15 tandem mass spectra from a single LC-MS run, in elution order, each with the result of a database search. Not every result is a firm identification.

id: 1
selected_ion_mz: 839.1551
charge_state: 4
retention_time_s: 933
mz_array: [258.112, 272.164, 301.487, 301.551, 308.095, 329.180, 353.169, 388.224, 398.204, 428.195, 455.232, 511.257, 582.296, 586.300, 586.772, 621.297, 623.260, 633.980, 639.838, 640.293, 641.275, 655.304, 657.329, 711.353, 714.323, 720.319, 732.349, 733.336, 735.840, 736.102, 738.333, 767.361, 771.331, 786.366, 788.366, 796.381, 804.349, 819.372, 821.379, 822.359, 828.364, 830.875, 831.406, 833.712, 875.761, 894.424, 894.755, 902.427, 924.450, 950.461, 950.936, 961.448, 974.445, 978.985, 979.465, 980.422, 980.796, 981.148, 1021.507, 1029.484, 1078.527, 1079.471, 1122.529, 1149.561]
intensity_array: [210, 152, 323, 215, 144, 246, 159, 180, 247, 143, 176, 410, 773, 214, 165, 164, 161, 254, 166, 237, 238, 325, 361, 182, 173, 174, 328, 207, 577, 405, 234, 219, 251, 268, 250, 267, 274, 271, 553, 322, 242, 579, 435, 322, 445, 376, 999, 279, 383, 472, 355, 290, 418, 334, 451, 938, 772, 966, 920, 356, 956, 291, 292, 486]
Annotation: 796.381 y16 2+ | 640.293 b6 | 1021.507 b10 | 511.257 b10 2+ | 1078.527 b11
Peptide call: M(ox)HLGGQIPNGGTALPEGGGAAQENGSEQSTVSGAR at M+2 (40%) or something else (60%)
Observed mass: 3352.591 Da (M+2 peak)

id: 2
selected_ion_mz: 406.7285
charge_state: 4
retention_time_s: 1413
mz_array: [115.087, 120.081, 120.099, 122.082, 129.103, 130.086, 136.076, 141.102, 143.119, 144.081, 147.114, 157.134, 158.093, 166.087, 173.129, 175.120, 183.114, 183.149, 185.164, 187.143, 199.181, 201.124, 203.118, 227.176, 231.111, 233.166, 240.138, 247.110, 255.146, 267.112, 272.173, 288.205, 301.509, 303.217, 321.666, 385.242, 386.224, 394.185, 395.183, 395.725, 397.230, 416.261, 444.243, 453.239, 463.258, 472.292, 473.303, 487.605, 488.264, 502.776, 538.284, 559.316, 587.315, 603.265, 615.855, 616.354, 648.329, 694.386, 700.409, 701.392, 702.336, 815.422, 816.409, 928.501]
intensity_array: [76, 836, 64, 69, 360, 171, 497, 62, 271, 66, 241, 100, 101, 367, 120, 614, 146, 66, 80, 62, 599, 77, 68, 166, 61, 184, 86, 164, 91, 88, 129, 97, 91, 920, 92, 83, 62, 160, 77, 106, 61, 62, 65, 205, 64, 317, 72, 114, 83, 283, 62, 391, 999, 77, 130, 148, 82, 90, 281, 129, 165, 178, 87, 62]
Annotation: 175.120 y1 | 303.217 y2 | 648.329 y5 | 395.725 y6 2+ | 453.239 y7 2+ | 502.776 y8 2+ | 559.316 y9 2+ | 615.855 y10 2+ | 247.110 b2 | 394.185 b3 | 158.093 y1-NH3 | 183.114 b2-CH4SO | 701.392 b6-H2O | 120.081 Imm-F | 616.354 y10 2+ M+1
Peptide call: VM(ox)FLLVDK(me)ETDKR (85%) or something else (15%)
Mods: oxidation on M2 and methylation on K8; Observed mass: 1622.885 Da

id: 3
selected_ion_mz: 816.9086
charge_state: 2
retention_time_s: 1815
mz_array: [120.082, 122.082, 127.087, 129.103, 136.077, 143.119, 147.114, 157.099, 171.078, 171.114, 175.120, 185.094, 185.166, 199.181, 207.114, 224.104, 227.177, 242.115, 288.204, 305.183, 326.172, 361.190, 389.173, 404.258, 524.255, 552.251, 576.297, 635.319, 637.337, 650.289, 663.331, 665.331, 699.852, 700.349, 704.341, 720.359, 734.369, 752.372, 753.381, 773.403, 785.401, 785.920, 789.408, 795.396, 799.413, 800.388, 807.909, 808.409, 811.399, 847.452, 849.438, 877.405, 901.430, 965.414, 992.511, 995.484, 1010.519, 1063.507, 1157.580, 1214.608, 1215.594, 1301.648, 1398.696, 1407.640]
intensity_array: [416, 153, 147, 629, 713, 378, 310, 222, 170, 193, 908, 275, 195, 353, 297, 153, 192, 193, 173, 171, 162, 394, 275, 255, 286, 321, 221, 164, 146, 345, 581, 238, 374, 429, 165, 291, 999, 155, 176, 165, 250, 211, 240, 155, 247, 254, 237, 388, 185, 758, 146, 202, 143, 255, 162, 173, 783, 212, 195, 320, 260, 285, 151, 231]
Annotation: no assignments
Peptide call: none found
Observed mass: 1631.803 Da

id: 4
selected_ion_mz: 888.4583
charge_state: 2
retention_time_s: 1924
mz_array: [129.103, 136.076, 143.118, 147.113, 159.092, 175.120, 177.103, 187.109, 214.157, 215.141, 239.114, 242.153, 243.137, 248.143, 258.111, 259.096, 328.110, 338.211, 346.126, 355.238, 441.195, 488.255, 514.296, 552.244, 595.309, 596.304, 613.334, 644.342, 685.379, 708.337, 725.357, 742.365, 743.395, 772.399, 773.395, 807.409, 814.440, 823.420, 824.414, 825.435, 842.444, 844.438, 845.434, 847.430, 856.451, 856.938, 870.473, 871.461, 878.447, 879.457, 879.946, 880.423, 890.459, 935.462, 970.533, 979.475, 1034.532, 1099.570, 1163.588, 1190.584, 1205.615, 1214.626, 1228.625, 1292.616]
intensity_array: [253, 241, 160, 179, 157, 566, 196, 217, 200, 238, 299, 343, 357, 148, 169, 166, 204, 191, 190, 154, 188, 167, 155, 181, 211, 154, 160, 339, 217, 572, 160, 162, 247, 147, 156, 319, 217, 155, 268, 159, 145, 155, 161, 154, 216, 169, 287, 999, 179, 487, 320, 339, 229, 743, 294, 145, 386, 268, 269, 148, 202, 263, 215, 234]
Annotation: 175.120 y1 | 552.244 y4 | 708.337 y6 | 807.409 y7 | 878.447 y8 | 935.462 y9 | 1034.532 y10 | 1163.588 y11 | 1292.616 y12 | 243.137 b2 | 742.365 b6 | 644.342 y6-CH4SO | 814.440 y8-CH4SO | 871.461 y9-CH4SO | 970.533 y10-CH4SO | 1228.625 y12-CH4SO | 338.211 b3-H2O | 595.309 b5-H2O | 596.304 b5-NH3 | 823.420 b7-H2O | 824.414 b7-NH3 | 215.141 a2 | 856.451 p-CH4SO 2+ | 879.457 p-H2O 2+ | 879.946 p-NH3 2+ | 355.238 int(LLQ)
Peptide call: Q(deam)LLQEEVGAVGVETM(ox)R (55%) or QLLQ(deam)EEVGAVGVETM(ox)R (40%)
The fragments leave the site open.
Protein's organism: Homo sapiens; Observed mass: 1774.902 Da

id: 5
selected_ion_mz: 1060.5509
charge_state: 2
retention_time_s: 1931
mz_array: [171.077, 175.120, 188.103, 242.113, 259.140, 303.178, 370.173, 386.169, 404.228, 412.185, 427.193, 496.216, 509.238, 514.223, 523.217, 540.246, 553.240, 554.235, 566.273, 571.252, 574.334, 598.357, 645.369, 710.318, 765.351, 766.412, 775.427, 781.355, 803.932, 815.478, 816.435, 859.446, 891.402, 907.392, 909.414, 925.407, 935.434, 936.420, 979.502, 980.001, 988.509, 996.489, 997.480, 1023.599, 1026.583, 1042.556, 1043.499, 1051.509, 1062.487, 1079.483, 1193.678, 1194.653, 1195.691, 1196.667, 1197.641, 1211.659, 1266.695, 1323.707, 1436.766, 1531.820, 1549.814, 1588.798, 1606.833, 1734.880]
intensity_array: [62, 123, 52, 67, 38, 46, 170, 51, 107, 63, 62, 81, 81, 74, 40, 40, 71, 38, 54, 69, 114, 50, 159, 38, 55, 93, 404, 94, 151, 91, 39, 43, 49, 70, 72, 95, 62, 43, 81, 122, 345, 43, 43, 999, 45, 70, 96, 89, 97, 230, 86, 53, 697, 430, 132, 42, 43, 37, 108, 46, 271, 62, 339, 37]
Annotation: 175.120 y1 | 303.178 y3 | 404.228 y4 | 574.334 y6 | 645.369 y7 | 815.478 y9 | 1195.691 y13 | 1266.695 y14 | 1436.766 y16 | 1549.814 y17 | 775.427 y17 2+ | 1606.833 y18 | 803.932 y18 2+ | 1734.880 y19 | 988.509 y22 2+ | 386.169 b5 | 514.223 b6 | 571.252 b7 | 925.407 b11 | 1531.820 y17-H2O | 766.412 y17-H2O 2+ | 859.446 y19-NH3 2+ | 979.502 y22-H2O 2+ | 980.001 y22-NH3 2+ | 496.216 b6-H2O | 553.240 b7-H2O | 907.392 b11-H2O | 171.077 int(P(ox)G) | 242.113 int(P(ox)GA) | 370.173 int(P(ox)GAQ) | 412.185 int(QGP(ox)P(ox)) | 427.193 int(P(ox)GAQG) | 509.238 int(P(ox)GAP(ox)GP) | 540.246 int(P(ox)GAQGP(ox))
Peptide call: GSP(ox)GAQGP(ox)P(ox)GAP(ox)GPLGIAGITGAR (45%) or GSP(ox)GAQGP(ox)P(ox)GAPGP(ox)LGIAGITGAR (10%) or GSP(ox)GAQGPP(ox)GAP(ox)GP(ox)LGIAGITGAR (10%) or something else (35%)
The fragments leave the site open.
Observed mass: 2119.087 Da

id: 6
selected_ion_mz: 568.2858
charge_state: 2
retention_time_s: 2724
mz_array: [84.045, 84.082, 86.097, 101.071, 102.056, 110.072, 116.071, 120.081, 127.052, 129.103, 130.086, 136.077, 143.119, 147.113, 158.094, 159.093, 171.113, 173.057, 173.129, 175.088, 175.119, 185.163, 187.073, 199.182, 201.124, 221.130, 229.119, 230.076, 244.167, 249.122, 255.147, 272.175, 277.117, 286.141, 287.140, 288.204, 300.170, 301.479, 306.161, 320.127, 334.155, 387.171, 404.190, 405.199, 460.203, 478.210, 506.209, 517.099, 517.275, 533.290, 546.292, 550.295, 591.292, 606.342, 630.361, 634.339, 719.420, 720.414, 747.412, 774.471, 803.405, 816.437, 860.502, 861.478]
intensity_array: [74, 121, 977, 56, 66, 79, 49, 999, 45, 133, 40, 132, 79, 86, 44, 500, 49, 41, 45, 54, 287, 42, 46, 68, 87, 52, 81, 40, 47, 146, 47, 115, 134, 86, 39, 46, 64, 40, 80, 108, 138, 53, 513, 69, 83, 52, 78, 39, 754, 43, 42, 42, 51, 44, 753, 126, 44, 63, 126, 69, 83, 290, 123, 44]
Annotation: 175.119 y1 | 404.190 y3 | 517.275 y4 | 630.361 y5 | 816.437 y6 | 173.057 b2 | 320.127 b3 | 506.209 b4 | 158.094 y1-NH3 | 387.171 y3-NH3 | 478.210 a4 | 143.119 int(LG-CO) | 171.113 int(LG) | 230.076 int(GD(cam)) | 272.175 int(WL-CO) | 300.170 int(WL) | 306.161 int(FW-CO) | 334.155 int(FW) | 86.097 Imm-L/I | 120.081 Imm-F | 159.093 Imm-W
Peptide call: GDFWLLGD(cam)R (75%) or something else (25%)
Observed mass: 1134.557 Da

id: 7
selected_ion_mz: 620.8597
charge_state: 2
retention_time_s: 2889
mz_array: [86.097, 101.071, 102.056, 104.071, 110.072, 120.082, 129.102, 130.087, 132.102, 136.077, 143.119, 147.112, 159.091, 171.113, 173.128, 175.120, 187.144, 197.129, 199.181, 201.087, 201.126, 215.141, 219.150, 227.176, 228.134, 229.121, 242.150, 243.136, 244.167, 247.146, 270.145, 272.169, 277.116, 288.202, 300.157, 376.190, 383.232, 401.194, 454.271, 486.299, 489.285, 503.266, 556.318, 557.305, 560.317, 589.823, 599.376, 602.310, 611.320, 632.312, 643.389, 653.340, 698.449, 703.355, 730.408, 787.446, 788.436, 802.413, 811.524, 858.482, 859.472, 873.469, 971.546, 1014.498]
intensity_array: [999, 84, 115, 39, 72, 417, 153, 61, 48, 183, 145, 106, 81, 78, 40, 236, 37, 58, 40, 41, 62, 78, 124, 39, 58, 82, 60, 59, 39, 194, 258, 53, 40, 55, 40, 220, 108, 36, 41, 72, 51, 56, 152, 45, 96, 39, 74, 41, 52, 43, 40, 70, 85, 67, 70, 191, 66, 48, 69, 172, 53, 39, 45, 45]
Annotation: 175.120 y1 | 489.285 y5 | 560.317 y6 | 787.446 y9 | 858.482 y10 | 270.145 b2 | 383.232 b3 | 454.271 b4 | 242.150 a2 | 228.134 int(GGI) | 86.097 Imm-L/I | 101.071 Imm-Q
Peptide call: (fo)-QLLAGGIAGAVSR (90%)
Mods: formylation on the N-terminus; Protein's organism: Homo sapiens; Observed mass: 1239.705 Da

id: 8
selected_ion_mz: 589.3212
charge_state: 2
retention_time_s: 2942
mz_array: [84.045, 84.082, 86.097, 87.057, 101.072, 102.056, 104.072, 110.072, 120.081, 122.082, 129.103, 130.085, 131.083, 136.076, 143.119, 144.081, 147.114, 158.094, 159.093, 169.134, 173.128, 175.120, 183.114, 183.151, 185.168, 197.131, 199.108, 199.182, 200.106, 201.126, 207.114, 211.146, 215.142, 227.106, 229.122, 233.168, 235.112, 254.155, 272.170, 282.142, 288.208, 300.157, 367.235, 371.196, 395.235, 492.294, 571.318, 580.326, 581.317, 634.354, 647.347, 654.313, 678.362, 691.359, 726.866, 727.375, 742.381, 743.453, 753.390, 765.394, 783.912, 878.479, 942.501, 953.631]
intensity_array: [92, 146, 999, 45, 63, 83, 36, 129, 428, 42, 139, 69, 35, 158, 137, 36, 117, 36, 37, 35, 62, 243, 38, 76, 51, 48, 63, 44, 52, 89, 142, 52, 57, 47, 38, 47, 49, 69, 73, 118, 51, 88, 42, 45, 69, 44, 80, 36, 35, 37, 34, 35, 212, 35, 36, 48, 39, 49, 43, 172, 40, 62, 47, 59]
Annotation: 175.120 y1 | 678.362 y6 | 765.394 y7 | 878.479 y8 | 199.108 b2 | 300.157 b3 | 158.094 y1-NH3 | 395.235 b4-H2O | 173.128 int(LS-CO) | 183.114 int(LS-H2O) | 197.131 int(TL-H2O) | 201.126 int(LS) | 215.142 int(TL) | 86.097 Imm-L/I | 120.081 Imm-F
Peptide call: (fo)-LGTLSPAFSTR (85%) or something else (15%)
Mods: formylation on the N-terminus; Protein's organism: Homo sapiens; Observed mass: 1176.628 Da

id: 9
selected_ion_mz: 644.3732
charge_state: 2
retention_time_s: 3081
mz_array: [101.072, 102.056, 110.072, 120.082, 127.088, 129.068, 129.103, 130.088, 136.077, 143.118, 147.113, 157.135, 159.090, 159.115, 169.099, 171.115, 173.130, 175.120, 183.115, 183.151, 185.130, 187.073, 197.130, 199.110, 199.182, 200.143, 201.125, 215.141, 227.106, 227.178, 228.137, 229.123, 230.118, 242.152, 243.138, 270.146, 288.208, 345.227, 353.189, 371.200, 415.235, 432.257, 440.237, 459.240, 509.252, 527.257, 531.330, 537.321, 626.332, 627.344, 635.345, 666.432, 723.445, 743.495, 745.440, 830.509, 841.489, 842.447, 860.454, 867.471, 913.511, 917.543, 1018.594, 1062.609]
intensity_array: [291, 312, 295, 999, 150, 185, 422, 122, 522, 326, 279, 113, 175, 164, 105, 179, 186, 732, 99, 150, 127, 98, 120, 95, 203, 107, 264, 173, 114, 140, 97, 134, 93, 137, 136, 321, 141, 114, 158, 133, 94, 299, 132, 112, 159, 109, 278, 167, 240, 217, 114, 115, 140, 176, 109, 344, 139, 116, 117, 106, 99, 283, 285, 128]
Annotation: 175.120 y1 | 288.208 y2 | 345.227 y3 | 432.257 y4 | 531.330 y5 | 830.509 y8 | 917.543 y9 | 1018.594 y10 | 270.146 b2 | 371.200 b3 | 415.235 y4-NH3 | 353.189 b3-H2O | 242.152 a2 | 101.072 Imm-Q
Peptide call: (fo)-LQTSSVLVSGLR (90%)
Mods: formylation on the N-terminus; Protein's organism: Homo sapiens; Observed mass: 1286.732 Da

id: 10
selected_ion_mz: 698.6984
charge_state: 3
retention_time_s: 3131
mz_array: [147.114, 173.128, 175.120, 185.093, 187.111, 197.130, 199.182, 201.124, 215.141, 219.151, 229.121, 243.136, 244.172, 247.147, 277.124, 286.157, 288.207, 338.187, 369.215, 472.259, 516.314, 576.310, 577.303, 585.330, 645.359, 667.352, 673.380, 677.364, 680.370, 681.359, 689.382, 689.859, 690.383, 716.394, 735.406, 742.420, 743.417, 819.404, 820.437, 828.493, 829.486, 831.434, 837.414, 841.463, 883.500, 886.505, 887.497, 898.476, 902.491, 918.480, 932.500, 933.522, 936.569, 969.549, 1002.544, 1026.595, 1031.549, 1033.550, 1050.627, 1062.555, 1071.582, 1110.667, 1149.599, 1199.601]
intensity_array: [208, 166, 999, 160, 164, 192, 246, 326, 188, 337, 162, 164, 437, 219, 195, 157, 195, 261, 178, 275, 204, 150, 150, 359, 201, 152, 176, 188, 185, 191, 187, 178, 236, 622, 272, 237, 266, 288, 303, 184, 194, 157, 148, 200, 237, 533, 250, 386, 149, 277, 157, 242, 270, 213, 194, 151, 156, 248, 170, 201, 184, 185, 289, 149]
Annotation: 175.120 y1 | 516.314 y4 | 645.359 y5 | 716.394 y6 | 829.486 y7 | 886.505 y8 | 1033.550 y9 | 735.406 b6 | 898.476 b7 | 677.364 p-CH4SO 3+
Peptide call: TK(me)YSLQYYM(ox)GLAEELVR (85%) or something else (15%)
Mods: methylation on K2 and oxidation on M9; Protein's organism: Homo sapiens; Observed mass: 2093.073 Da

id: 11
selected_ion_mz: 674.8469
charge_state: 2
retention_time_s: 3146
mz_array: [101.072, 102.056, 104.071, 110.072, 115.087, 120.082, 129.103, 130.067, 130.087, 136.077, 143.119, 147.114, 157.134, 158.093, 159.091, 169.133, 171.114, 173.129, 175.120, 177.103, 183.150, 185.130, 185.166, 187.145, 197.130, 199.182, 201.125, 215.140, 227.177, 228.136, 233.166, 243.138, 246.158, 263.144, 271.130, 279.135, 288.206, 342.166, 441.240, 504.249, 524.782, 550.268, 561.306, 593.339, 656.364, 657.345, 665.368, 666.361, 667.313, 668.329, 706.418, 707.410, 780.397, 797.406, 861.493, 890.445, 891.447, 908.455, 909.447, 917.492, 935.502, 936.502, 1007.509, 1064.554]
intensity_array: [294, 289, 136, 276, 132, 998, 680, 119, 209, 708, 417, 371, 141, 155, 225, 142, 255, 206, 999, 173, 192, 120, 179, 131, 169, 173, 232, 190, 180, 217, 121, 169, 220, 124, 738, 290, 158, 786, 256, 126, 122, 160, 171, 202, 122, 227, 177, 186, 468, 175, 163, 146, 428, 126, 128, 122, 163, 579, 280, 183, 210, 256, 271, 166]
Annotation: 175.120 y1 | 246.158 y2 | 504.249 y4 | 667.313 y5 | 780.397 y6 | 908.455 y7 | 1007.509 y8 | 271.130 b2 | 342.166 b3 | 441.240 b4 | 158.093 y1-NH3 | 890.445 y7-H2O | 665.368 b6-NH3 | 243.138 a2 | 101.072 Imm-Q | 102.056 Imm-E | 136.077 Imm-Y
Peptide call: (fo)-ELAVQIYEEAR (90%)
Mods: formylation on the N-terminus; Observed mass: 1347.679 Da

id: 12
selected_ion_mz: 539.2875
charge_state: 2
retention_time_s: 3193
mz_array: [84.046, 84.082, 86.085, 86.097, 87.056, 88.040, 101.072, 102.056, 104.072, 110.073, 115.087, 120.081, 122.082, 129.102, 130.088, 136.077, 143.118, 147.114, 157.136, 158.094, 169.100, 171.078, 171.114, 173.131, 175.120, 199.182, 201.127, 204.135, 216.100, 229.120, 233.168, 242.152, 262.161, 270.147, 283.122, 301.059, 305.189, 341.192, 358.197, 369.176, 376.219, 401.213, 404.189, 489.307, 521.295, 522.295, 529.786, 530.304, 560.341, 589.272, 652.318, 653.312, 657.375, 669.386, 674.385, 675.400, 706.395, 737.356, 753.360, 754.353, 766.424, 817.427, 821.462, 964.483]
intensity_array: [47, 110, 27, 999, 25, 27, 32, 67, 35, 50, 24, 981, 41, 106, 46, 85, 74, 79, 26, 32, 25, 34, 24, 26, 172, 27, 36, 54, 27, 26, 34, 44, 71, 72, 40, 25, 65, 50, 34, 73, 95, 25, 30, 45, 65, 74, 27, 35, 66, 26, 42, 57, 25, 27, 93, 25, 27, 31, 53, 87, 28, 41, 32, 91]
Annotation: 147.114 y1 | 204.135 y2 | 305.189 y3 | 376.219 y4 | 489.307 y5 | 560.341 y6 | 674.385 y7 | 821.462 y8 | 404.189 b3 | 589.272 b5 | 129.102 y1-H2O | 130.088 y1-NH3 | 229.120 a2 | 84.082 Imm-K-NH3 | 86.097 Imm-L/I | 87.056 Imm-N | 88.040 Imm-D | 120.081 Imm-F
Peptide call: (fo)-DLFNAIATGK (75%) or something else (25%)
Observed mass: 1076.560 Da

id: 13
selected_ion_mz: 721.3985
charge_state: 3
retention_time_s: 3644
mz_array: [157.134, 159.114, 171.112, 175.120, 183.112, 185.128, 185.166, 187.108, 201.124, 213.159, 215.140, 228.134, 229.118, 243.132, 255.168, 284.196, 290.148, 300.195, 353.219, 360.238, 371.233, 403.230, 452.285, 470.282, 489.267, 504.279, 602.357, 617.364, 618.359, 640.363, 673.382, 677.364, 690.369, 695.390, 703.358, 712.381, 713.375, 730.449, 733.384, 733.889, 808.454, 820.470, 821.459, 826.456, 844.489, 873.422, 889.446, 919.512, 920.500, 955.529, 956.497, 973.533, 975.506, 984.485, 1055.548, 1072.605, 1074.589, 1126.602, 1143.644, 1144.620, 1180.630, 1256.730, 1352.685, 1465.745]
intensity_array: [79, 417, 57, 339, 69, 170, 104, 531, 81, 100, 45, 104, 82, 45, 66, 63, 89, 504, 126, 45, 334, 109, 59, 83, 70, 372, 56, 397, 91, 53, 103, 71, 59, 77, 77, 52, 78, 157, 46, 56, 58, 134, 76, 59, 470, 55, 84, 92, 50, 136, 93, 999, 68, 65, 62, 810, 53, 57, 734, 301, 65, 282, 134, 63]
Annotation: 175.120 y1 | 360.238 y2 | 602.357 y4 | 820.470 y6 | 1180.630 y10 | 1352.685 y12 | 733.384 y13 2+ | 228.134 b2 | 733.889 y13 2+ M+1
Peptide call: LNAGEIVIGDGGFVFALEK(cam)R (25%) or LNAGEIVIGDGGFVFALE(cam)KR (10%) or something else (65%)
The fragments leave the site open.
Observed mass: 2161.174 Da

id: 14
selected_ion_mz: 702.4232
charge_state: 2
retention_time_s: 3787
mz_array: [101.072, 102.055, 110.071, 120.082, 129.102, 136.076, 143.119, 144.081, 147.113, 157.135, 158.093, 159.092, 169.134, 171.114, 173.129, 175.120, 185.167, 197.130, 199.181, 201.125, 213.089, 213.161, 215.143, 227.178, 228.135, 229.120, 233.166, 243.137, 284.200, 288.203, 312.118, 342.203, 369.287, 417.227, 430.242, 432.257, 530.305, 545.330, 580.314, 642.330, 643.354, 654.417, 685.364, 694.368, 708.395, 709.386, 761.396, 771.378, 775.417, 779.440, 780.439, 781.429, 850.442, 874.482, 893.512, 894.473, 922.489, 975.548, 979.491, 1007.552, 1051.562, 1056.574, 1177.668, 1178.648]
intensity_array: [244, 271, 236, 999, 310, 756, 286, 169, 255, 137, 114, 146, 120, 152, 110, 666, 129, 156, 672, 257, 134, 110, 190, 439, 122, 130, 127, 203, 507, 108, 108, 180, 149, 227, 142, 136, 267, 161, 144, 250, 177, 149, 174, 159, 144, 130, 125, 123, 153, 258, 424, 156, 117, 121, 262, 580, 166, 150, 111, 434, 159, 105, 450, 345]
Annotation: 175.120 y1 | 432.257 y3 | 545.330 y4 | 708.395 y5 | 779.440 y6 | 894.473 y7 | 1007.552 y8 | 1177.668 y10 | 227.178 b2 | 284.200 b3 | 158.093 y1-NH3 | 199.181 a2 | 342.203 int(LLD) | 136.076 Imm-Y
Peptide call: ILGLLDAYLK(fo)TR (90%)
Mods: formylation on K10; Protein's organism: Homo sapiens; Observed mass: 1402.832 Da

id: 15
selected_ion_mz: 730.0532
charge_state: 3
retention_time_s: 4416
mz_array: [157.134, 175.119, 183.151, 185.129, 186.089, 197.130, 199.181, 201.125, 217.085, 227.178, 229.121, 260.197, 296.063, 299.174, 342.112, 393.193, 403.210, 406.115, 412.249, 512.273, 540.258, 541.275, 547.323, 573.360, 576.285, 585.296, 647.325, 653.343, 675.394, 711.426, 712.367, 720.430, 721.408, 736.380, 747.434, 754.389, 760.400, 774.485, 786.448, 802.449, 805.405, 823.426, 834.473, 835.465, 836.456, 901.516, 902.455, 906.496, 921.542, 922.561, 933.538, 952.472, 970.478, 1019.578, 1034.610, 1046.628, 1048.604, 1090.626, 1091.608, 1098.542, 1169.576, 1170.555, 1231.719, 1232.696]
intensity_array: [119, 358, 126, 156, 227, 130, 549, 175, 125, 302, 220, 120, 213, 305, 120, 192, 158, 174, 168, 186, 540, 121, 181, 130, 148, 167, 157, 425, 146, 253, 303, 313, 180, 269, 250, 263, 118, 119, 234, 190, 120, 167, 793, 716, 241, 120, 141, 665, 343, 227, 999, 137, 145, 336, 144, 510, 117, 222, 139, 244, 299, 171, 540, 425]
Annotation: 260.197 y2 | 573.360 y5 | 720.430 y6 | 835.465 y7 | 906.496 y8 | 1019.578 y9 | 1090.626 y10 | 393.193 b3 | 540.258 b4 | 653.343 b5 | 754.389 b6 | 970.478 b8 | 1098.542 b9 | 1169.576 b10 | 736.380 b6-H2O | 823.426 b7-H2O | 576.285 b10-H2O 2+
Peptide call: (fo)-HLNFLTSEQALADFAELIK (80%) or something else (20%)
Observed mass: 2187.138 Da

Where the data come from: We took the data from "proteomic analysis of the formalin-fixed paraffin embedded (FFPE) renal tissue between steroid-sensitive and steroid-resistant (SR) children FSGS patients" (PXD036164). Sample origin: Homo sapiens. Sample conditions: material: kidney biopsy, formalin-fixed paraffin-embedded; clinical group: focal segmental glomerulosclerosis (children). Digestion enzyme: trypsin. Acquired on Q Exactive HF with HCD.